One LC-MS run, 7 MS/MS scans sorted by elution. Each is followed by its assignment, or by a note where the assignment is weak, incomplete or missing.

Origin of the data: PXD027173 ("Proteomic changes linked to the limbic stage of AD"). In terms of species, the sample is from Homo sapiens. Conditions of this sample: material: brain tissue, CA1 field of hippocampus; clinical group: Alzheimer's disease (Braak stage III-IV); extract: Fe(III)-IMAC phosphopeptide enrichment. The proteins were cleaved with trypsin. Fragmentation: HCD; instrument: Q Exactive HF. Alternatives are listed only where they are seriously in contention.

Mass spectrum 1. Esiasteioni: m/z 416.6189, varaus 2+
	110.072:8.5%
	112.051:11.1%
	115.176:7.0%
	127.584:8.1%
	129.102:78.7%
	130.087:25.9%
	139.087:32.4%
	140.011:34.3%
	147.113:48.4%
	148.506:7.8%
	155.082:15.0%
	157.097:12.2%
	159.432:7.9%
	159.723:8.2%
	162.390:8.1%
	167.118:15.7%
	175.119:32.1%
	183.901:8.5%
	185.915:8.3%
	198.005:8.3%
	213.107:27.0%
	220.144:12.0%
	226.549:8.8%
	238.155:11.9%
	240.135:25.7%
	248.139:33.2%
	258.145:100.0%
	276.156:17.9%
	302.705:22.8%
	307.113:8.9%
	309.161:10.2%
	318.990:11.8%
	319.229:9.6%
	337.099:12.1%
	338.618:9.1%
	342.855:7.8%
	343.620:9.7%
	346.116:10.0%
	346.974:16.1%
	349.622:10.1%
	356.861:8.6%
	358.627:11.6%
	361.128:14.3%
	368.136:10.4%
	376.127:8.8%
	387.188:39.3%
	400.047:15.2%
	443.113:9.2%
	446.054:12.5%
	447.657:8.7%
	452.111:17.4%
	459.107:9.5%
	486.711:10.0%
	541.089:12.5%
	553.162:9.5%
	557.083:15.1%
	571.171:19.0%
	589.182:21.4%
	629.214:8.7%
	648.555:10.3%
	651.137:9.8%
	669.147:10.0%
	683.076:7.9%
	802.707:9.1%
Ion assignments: none
Call: no peptide assigned

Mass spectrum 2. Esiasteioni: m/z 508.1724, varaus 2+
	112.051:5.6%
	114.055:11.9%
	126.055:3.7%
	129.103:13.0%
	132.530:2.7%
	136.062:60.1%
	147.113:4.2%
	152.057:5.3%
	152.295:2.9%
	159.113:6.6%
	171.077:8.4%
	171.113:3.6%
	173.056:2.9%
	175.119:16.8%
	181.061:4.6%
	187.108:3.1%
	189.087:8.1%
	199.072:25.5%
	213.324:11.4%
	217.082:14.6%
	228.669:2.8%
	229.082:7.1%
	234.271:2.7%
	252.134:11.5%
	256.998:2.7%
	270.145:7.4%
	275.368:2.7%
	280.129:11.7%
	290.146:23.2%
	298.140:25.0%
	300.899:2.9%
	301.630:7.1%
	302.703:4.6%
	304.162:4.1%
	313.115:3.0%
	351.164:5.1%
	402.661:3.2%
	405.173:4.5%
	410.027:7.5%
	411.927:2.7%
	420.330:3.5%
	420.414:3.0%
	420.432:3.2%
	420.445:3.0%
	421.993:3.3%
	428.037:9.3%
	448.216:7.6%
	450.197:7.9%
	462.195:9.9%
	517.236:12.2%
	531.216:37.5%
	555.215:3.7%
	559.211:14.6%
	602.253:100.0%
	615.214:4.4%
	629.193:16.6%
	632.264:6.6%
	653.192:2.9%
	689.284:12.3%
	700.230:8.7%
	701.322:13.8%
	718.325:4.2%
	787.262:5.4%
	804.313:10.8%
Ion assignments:
y1+ +R: 175.119
y2+ +E: 304.162
y4+ +GS: 448.216
y5+ +S[+79.9663]: 615.214
y7+ +GD: 787.262
b1+ +[+42.0106]-A: 114.055
b2+ +D: 229.082
y5-H3PO4+: 517.236
y6-H3PO4+: 632.264
y7-H3PO4+: 689.284
y8-H3PO4+: 804.313
y8-H3PO4++: 402.661
Call: [+42.0106]-ADGDS[+79.9663]GSER
P(correct): 0.95

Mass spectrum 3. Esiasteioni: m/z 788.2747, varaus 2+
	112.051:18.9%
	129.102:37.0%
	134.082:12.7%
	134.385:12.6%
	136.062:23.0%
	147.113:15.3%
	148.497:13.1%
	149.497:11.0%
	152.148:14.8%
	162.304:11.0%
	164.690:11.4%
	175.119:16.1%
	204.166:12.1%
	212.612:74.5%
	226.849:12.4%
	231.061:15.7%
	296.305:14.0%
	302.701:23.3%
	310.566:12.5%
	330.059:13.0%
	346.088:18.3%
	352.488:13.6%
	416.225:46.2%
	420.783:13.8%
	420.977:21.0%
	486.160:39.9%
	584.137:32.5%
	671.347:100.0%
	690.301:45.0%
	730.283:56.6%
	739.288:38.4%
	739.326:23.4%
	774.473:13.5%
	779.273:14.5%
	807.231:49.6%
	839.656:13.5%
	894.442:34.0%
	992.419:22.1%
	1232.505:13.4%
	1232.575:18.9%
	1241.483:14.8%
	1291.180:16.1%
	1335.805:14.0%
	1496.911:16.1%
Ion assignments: none
Call: none found

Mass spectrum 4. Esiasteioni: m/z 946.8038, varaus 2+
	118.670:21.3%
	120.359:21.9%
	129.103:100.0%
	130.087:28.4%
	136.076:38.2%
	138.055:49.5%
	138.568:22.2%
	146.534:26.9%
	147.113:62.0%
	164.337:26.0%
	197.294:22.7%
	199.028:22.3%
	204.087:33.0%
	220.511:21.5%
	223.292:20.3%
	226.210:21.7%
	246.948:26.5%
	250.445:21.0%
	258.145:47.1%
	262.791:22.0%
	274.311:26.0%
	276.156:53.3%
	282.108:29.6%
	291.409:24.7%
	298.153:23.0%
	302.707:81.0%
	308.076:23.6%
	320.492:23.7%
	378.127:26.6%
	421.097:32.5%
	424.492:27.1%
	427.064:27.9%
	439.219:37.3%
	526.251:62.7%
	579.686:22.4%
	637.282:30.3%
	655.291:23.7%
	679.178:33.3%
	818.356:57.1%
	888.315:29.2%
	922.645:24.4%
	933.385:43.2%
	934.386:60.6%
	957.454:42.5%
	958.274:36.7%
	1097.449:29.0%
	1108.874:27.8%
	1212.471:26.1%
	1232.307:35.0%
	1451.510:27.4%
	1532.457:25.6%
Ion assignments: none
Call: no peptide assigned

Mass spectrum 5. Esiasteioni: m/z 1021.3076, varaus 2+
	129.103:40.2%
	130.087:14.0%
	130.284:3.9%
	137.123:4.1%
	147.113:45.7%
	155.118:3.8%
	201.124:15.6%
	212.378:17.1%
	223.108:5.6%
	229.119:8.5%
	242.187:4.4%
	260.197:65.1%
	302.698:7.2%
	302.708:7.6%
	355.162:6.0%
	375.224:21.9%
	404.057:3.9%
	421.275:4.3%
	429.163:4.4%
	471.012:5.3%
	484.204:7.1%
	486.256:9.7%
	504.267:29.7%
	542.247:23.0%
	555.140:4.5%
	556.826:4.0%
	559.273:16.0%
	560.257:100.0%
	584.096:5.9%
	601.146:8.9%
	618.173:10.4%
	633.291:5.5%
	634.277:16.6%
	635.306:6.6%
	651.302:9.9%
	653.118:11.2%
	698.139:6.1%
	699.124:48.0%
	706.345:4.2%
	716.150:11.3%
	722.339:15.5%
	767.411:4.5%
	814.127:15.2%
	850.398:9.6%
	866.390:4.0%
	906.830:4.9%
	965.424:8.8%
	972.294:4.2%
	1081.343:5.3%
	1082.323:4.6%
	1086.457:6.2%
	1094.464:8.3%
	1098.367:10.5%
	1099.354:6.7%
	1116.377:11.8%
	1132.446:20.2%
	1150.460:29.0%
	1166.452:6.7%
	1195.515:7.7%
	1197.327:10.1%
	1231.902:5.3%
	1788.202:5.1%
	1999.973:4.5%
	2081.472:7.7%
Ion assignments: none
Call: unassigned

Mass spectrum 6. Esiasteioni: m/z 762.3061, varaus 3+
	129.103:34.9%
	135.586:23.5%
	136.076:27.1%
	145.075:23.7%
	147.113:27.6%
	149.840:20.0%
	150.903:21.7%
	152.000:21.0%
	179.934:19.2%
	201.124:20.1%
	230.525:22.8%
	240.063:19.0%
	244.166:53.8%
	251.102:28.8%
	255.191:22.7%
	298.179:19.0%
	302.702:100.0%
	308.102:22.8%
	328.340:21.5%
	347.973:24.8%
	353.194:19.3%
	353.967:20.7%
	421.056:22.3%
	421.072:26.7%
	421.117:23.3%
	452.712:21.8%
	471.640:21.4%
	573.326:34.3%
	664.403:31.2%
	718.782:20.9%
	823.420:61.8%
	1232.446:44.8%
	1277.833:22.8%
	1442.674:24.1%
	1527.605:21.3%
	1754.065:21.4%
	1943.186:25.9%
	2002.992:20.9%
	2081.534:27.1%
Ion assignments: none
Call: unassigned

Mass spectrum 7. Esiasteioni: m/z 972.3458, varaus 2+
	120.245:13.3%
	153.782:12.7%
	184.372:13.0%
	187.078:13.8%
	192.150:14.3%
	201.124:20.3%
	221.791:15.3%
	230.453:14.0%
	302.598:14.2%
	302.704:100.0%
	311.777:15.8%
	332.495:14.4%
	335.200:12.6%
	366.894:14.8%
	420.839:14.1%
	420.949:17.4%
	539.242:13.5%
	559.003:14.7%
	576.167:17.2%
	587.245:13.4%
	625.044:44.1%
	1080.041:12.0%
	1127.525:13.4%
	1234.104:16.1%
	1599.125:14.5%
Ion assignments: none
Call: unknown